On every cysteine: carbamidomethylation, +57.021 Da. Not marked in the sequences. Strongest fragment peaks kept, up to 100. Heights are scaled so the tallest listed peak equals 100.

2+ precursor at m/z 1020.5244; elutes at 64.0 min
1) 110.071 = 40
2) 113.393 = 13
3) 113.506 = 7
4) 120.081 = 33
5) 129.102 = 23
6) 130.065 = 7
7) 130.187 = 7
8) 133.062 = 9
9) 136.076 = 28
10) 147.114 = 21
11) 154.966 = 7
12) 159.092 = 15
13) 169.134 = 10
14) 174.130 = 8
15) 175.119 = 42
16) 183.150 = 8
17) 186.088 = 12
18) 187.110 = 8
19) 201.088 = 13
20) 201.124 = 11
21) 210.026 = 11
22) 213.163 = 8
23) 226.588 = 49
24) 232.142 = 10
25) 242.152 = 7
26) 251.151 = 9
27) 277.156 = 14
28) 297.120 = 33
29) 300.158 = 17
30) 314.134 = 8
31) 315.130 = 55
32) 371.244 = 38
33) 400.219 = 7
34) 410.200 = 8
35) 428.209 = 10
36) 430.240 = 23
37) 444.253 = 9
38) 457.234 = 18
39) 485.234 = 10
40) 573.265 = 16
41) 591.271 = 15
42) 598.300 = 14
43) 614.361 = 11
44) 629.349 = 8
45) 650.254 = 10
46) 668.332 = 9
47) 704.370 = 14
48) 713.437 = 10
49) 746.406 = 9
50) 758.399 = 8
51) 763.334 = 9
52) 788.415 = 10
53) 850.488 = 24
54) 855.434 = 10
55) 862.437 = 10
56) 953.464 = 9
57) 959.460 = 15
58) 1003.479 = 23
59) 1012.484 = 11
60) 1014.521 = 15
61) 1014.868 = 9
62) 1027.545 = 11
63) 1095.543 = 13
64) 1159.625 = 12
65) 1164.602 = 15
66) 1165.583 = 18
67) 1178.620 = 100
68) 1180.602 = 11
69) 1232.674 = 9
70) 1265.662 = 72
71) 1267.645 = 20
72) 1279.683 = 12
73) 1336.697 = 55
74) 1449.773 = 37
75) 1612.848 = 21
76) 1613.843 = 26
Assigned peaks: {"136.076": "immonium Y", "175.119": "y1", "232.142": "y2", "297.120": "b3-H2O", "315.130": "b3", "400.219": "a4", "410.200": "b4-H2O", "428.209": "b4", "573.265": "b5-H2O", "591.271": "b5", "704.370": "b6", "746.406": "y8", "862.437": "b8", "1178.620": "y12", "1265.662": "y13", "1336.697": "y14", "1449.773": "y15", "1612.848": "y16", "1613.843": "y16 iso1"}
First choice: EGQIYLASPYTAAASALTGR - 90%
PTMs: none | Molecular formula: C90H142N24O30 | Explained intensity: 41% | Bonds covered: 9 of 19 | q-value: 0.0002 | Order not shown by the fragments: E1-Q3, P9-A12, A13-T18

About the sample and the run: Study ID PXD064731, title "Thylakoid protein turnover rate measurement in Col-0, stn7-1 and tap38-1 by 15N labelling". The sample was taken from Arabidopsis thaliana. Conditions of this sample: strain: Col-0; genotype: wild type; treatment: 15N metabolic labelling. Digest: trypsin. Instrument used: Orbitrap Exploris 240. Fragmentation used: HCD.